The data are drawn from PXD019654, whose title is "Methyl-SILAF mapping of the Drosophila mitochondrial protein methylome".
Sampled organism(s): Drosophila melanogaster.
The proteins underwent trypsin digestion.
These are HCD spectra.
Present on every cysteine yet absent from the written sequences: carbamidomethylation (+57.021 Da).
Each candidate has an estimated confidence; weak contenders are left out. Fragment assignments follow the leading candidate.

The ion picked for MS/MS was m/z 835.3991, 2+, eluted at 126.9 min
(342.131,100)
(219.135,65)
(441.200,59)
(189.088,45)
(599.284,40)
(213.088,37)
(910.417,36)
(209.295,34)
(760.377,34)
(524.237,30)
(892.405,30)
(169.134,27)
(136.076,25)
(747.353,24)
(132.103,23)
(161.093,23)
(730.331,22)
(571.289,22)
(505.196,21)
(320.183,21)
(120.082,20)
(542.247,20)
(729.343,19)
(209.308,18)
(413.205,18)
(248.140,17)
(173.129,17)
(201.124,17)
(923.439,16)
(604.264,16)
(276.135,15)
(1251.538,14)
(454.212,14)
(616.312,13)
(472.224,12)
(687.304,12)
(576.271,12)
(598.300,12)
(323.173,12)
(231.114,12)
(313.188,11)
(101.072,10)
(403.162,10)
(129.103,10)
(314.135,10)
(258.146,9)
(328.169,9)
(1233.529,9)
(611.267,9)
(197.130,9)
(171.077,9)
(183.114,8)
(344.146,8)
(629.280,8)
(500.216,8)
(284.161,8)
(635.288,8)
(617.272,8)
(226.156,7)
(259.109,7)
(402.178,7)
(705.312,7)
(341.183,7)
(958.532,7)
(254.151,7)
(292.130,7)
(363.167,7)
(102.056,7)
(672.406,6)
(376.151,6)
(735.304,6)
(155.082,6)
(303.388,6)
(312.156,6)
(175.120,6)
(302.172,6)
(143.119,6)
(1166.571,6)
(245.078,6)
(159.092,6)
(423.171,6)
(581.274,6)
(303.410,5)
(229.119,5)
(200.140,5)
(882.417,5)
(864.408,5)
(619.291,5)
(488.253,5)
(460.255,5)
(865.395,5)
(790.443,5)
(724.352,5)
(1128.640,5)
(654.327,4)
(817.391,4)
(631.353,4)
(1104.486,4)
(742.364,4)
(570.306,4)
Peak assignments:
a1 101.072
Imm-E 102.056
Imm-F 120.082
y1 132.103
Imm-Y 136.076
y2-H2O 201.124
y2 219.135
a2 248.140
int GPV 254.151
b2-NH3 259.109
b2 276.135
int FSG 292.130
y3-H2O 302.172
y3 320.183
int PVM 328.169
int SGPV 341.183
int PDE 342.131
int DEV 344.146
b3 363.167
int YPD 376.151
b4-H2O 402.178
b4-NH3 403.162
int PDEV 441.200
b5-NH3 500.216
int YPDE 505.196
int PDEVT 542.247
b6-H2O 598.300
b6-NH3 599.284
b6 616.312
int PDEVTS 629.280
b7-H2O 729.343
b7-NH3 730.331
y7-H2O 742.364
b7 747.353
y7 760.377
a8 882.417
b8-H2O 892.405
b8 910.417
y8 923.439
b10-H2O 1104.486
b11-H2O 1233.529
b11 1251.538
Proposed peptide: QFSGPVMYPDEVTSL (high, 99%)
PTMs: none
Cleavages seen: 9 of 14
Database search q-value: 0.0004
Cleavage: one end was not made by the enzyme